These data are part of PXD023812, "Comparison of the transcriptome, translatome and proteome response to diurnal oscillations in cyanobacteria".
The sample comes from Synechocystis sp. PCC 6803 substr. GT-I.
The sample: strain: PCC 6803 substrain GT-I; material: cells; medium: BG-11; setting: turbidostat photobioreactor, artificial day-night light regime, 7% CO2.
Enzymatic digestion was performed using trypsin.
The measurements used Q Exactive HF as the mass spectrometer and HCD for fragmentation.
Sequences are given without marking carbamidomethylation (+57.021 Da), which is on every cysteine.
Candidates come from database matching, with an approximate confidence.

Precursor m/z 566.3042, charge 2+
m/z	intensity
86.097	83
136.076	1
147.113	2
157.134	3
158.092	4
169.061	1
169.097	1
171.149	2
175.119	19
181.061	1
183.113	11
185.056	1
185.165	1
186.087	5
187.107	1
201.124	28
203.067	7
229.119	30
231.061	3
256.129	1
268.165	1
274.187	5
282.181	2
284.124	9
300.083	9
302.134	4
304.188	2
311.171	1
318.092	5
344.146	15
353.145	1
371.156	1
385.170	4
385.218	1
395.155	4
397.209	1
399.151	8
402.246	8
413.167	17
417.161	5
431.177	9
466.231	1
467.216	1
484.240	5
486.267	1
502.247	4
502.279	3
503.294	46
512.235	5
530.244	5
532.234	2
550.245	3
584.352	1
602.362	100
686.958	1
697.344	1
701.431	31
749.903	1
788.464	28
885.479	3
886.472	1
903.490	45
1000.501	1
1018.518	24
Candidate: LDN(deam)SVVTQVR [near certain]
Modified residues: deamidation on N3
Formula: C47H82N14O18
Monoisotopic mass: 1130.5932 Da
Precursor error: +0.6 ppm
Protein's organism: Synechocystis sp.
Precursor neutral mass: 1130.594 Da
Labelled peaks:
86.097	83	imm(L/I)
136.076	1	none
147.113	2	none
157.134	3	none
158.092	4	y(1)-NH3+
169.061	1	none
169.097	1	int(SV-H2O)
171.149	2	none
175.119	19	y(1)+
181.061	1	none
183.113	11	none
185.056	1	int(N(deam)S-H2O)
185.165	1	none
186.087	5	none
187.107	1	int(SV)
201.124	28	a(2)+
203.067	7	int(N(deam)S)
229.119	30	b(2)+
231.061	3	int(DN(deam))
256.129	1	none
268.165	1	none
274.187	5	y(2)+
282.181	2	none
284.124	9	int(N(deam)SV-H2O)
300.083	9	int(DN(deam)S-H2O)
302.134	4	int(N(deam)SV)
304.188	2	none
311.171	1	none
318.092	5	int(DN(deam)S)
344.146	15	b(3)+
353.145	1	none
371.156	1	none
385.170	4	none
385.218	1	y(3)-NH3+
395.155	4	none
397.209	1	none
399.151	8	none
402.246	8	y(3)+
413.167	17	b(4)-H2O+
417.161	5	int(DN(deam)SV)
431.177	9	b(4)+
466.231	1	none
467.216	1	none
484.240	5	none
486.267	1	y(4)-NH3+
502.247	4	a(5)+
502.279	3	none
503.294	46	y(4)+
512.235	5	b(5)-H2O+
530.244	5	b(5)+
532.234	2	none
550.245	3	none
584.352	1	y(5)-H2O+
602.362	100	y(5)+
686.958	1	none
697.344	1	none
701.431	31	y(6)+
749.903	1	none
788.464	28	y(7)+
885.479	3	y(8)-H2O+
886.472	1	y(8)-NH3+
903.490	45	y(8)+
1000.501	1	y(9)-H2O+
1018.518	24	y(9)+